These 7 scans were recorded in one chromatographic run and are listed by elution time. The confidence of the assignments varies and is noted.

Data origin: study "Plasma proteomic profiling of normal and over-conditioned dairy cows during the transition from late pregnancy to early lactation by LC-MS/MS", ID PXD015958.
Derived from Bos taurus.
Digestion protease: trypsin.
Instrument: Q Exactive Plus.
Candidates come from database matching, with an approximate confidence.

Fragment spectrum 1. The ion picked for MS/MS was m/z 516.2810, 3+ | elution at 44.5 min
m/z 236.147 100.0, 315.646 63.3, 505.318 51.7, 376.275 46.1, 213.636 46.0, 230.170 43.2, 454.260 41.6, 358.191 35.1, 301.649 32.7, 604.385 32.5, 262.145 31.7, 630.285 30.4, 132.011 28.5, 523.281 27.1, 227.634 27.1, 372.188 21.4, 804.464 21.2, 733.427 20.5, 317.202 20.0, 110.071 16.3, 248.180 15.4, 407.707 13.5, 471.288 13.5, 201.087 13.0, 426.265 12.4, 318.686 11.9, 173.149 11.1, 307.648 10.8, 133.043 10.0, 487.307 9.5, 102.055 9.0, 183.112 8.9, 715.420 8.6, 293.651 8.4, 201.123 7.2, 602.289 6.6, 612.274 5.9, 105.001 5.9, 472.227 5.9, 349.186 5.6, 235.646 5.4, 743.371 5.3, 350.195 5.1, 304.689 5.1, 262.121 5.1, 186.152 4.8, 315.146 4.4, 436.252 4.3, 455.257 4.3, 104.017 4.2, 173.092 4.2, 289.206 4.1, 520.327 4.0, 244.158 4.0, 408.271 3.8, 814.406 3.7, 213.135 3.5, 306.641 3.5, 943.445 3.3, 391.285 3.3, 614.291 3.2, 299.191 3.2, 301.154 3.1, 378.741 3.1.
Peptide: no peptide assigned

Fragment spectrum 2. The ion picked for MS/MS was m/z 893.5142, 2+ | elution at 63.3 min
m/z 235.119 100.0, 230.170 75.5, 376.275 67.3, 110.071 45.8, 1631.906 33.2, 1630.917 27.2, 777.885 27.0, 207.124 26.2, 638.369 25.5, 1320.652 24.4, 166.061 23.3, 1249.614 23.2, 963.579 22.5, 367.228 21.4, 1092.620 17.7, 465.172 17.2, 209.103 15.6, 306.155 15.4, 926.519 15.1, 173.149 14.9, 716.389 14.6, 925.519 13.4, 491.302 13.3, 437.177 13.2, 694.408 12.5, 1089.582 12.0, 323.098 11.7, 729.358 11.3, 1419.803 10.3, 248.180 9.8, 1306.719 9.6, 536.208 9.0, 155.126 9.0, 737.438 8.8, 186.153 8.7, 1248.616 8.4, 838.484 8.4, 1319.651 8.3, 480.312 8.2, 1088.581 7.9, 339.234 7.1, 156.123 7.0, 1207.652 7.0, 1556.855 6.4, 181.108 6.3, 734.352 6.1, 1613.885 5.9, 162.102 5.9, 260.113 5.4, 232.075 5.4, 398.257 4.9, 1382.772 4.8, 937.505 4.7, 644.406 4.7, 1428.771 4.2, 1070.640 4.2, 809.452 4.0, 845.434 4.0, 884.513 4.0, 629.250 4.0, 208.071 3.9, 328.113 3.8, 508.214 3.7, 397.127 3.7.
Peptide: [TMT6plex]-HLVDEPQNLIK[TMT6plex] plus a sodium ion in place of a proton (+21.982 Da), site not determined [fairly high]
Explained peaks: 230.170 tag ion; 376.275 y1; 110.071 Imm-H; 367.228 b1; 1092.620 y7; 694.408 b4; 1419.803 y10; 1306.719 y9; 480.312 b2; 339.234 a1; 1207.652 y8; 845.434 b5; 884.513 p-H2O^2+

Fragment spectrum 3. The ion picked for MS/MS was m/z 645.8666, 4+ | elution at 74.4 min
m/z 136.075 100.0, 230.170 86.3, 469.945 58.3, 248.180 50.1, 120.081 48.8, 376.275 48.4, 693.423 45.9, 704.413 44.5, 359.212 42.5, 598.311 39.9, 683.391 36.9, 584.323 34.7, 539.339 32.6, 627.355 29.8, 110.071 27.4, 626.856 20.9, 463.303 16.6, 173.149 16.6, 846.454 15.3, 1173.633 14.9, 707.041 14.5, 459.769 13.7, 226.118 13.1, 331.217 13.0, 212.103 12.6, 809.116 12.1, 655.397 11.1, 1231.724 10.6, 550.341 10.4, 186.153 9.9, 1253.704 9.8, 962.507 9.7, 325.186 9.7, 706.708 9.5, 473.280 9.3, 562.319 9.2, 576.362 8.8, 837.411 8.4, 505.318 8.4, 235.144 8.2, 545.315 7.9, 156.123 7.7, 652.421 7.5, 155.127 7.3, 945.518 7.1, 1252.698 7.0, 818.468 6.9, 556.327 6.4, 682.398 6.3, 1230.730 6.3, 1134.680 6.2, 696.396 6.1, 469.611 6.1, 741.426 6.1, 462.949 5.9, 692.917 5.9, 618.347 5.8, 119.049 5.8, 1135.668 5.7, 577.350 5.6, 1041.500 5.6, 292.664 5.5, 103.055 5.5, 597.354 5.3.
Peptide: no peptide assigned

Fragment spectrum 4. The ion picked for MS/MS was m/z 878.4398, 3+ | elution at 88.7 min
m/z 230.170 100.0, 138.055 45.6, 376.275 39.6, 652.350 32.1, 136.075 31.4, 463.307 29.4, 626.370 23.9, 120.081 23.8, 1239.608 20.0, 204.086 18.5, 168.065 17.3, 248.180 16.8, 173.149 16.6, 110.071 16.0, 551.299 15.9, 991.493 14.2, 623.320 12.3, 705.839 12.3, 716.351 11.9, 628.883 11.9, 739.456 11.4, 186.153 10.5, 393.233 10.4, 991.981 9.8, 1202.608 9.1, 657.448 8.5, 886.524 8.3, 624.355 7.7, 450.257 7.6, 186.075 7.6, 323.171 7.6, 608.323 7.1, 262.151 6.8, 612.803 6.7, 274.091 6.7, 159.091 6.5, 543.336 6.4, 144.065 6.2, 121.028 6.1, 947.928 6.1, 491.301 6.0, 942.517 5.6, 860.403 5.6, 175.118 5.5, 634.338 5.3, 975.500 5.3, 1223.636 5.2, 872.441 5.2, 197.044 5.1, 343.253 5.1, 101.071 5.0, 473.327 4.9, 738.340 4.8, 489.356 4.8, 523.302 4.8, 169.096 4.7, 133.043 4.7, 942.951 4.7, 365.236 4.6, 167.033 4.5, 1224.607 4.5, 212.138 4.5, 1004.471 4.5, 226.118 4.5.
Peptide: [TMT6plex]-YGTTPPQLDADSSYFLYSK[TMT6plex] plus a sodium ion in place of a proton (+21.982 Da), site not determined [fairly high]
Explained peaks: 230.170 tag ion; 376.275 y1; 652.350 b4; 136.075 Imm-Y; 463.307 y2; 626.370 y3; 120.081 Imm-F; 551.299 b3; 991.493 y15^2+; 739.456 y4; 393.233 b1; 886.524 y5; 624.355 a4; 450.257 b2; 323.171 PPQ internal; 634.338 b4-H2O; 1223.636 y8; 872.441 p-H2O^3+; 101.071 Imm-Q; 523.302 a3; 942.951 y14^2+; 365.236 a1; 1224.607 b9

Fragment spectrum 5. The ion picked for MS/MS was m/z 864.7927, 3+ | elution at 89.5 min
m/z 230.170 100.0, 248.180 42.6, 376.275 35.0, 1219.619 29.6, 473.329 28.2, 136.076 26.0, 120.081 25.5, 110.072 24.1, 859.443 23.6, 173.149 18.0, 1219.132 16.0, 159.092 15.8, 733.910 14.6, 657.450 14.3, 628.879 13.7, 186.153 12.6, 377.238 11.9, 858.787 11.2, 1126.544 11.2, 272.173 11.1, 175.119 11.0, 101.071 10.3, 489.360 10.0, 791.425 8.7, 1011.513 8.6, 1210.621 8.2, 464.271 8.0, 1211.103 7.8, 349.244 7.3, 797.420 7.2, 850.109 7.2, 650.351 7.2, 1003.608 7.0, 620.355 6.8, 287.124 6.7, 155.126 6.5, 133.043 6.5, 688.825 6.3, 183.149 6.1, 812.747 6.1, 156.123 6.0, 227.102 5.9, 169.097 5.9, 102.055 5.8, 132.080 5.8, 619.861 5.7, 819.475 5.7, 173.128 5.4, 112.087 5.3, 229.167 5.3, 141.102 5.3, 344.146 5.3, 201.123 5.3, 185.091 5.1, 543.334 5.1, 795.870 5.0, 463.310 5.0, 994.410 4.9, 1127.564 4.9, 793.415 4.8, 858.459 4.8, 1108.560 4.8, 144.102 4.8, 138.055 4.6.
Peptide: [TMT6plex]-FSWFVDDVEVNTATTK[TMT6plex]PR + a sodium ion in place of a proton (+21.982 Da) (site open) [fairly high]
Explained peaks: 230.170 tag ion; 120.081 Imm-F; 159.092 Imm-W; 733.910 y11^2+; 377.238 b1; 858.787 p-H2O^3+; 1126.544 b7; 272.173 y2; 175.119 y1; 791.425 y12^2+; 1011.513 b6; 464.271 b2; 349.244 a1; 797.420 b4; 650.351 b3; 1003.608 y7; 112.087 Imm-R-NH3; 1108.560 y17^2+

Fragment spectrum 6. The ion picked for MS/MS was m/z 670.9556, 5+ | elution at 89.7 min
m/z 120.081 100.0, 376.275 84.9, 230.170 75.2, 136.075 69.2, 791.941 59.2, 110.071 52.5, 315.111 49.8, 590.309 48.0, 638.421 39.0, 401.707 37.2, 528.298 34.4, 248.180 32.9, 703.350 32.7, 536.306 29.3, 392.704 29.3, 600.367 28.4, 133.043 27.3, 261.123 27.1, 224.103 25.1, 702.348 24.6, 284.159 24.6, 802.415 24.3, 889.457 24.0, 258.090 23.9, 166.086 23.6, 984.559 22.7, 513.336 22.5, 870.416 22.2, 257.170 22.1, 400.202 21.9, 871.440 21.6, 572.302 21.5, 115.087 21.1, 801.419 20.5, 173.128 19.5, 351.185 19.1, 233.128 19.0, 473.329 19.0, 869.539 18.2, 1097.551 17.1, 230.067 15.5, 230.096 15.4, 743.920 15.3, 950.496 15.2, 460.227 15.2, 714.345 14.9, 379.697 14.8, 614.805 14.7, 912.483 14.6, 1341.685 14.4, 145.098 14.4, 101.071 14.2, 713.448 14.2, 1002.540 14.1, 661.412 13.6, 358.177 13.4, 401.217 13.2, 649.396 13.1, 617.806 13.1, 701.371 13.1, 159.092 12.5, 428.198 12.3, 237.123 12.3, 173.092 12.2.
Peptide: [TMT6plex]-WSSPPQC[Carbamidomethyl]VGLPC[Carbamidomethyl]GLPPYIQN[Deamidated]GVISHK[TMT6plex] [fairly high]
Calculated mass: 3349.7357 Da; Share of listed intensity explained: 45%; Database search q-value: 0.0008; Residues the ladder does not order: W1-S3, P4-Q6, C7-L10, P11-L14, P15-Q19, G21-V22
Explained peaks: 376.275 y1; 230.170 tag ion; 136.075 Imm-Y; 791.941 y12^2+; 110.071 Imm-H; 315.111 PC[Carbamidomethyl]G internal; 590.309 b3; 528.298 y12^3+; 600.367 y3; 133.043 Imm-C(cam); 984.559 y7; 513.336 y2; 257.170 y2^2+; 572.302 b3-H2O; 869.539 y6; 714.345 PPYIQN[Deamidated] internal; 912.483 b6; 1341.685 b10; 101.071 Imm-Q; 713.448 y4; 358.177 PPY internal; 159.092 Imm-W; 428.198 GLPC[Carbamidomethyl] internal

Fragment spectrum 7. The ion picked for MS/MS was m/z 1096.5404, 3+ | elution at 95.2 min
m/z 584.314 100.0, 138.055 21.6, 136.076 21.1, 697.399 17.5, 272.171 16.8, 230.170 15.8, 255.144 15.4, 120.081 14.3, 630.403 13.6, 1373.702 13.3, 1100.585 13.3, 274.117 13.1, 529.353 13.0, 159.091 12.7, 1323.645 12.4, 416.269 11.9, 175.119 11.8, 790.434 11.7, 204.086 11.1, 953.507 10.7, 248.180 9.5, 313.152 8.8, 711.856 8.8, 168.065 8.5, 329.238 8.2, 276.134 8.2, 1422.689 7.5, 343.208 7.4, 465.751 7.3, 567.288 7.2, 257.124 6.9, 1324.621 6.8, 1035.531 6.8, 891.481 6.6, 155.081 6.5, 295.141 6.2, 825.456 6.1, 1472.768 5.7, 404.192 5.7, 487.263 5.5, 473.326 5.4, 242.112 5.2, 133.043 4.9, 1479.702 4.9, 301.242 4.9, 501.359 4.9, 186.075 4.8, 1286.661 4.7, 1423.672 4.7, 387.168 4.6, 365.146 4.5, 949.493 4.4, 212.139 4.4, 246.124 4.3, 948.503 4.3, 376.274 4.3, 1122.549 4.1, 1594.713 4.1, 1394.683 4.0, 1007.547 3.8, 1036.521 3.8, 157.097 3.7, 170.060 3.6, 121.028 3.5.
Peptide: [TMT6plex]-VSITC[Carbamidomethyl]SGSSTNVGN[Deamidated]GYVSWYQLIPGSAPR [medium]
Explained peaks: 584.314 y6; 136.076 Imm-Y; 697.399 y7; 272.171 y2; 230.170 tag ion; 255.144 y2-NH3; 630.403 b4; 274.117 SW internal; 529.353 b3; 159.091 Imm-W; 1323.645 b11; 416.269 b2; 175.119 y1; 790.434 b5; 313.152 PGSA internal; 329.238 b1; 1422.689 b12; 343.208 y3; 567.288 y6-NH3; 155.081 PG internal; 487.263 y5; 242.112 PGS internal; 133.043 Imm-C(cam); 301.242 a1; 501.359 a3; 246.124 SW-CO internal; 157.097 VG internal